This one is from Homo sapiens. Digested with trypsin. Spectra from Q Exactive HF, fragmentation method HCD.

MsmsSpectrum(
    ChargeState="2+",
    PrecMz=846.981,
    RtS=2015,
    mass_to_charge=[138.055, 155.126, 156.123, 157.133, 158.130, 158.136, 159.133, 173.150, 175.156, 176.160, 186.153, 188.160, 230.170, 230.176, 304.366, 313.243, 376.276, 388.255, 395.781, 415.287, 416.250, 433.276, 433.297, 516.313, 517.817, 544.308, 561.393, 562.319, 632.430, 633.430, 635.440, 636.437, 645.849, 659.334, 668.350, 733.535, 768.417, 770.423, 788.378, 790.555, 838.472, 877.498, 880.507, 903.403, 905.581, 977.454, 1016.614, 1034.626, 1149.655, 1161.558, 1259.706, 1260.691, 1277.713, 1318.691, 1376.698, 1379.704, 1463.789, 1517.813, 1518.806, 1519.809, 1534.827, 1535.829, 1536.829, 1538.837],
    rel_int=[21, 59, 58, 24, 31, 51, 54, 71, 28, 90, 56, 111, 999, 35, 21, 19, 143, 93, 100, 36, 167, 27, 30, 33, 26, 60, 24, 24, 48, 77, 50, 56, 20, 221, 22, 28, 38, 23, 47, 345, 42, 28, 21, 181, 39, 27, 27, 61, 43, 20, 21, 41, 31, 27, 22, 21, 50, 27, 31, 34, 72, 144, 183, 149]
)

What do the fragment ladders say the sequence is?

Precursor record: m/z 846.981 | charge 2+ | neutral mass 1691.947 Da.

The y ions, taken from the C-terminus, build up from water plus a proton (19.018):
y1 376.276: +357.258 = K(+229.16)
y2 733.535: +357.259 = K(+229.16)
y3 790.555: +57.020 = G
y4 905.581: +115.026 = D
y5 1034.626: +129.045 = E
y6 1149.655: +115.029 = D
y7 1277.713: +128.058 = Q
Final y -> MH+: 415.24 = W with the terminal +229.16

b ladder, starting at 1.007 for a proton, read from the N-terminus:
b1 416.250: +415.243 = W with the terminal +229.16
b2 544.308: +128.058 = Q
b3 659.334: +115.026 = D
b4 788.378: +129.044 = E
b5 903.403: +115.025 = D
Going from the last b ion to the whole peptide (MH+ minus water): 771.54 = a gap, left open

We match the spectrum to [TMT6plex]-WQDEDGK[TMT6plex]K[TMT6plex], calculated mass 1691.945 Da.

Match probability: 0.99
Peak assignments: y1 = 376.276; y2 = 733.535; y3 = 790.555; y4 = 905.581; y5 = 1034.626; y5++ = 517.817; y6 = 1149.655; y7 = 1277.713; b1 = 416.250; b2 = 544.308; b3 = 659.334; b4 = 788.378; b5 = 903.403; y5-H2O = 1016.614; y7-H2O = 1259.706; y7-NH3 = 1260.691; a1 = 388.255; a2 = 516.313; prec-NH3++ = 838.472; cleaved tag = 230.170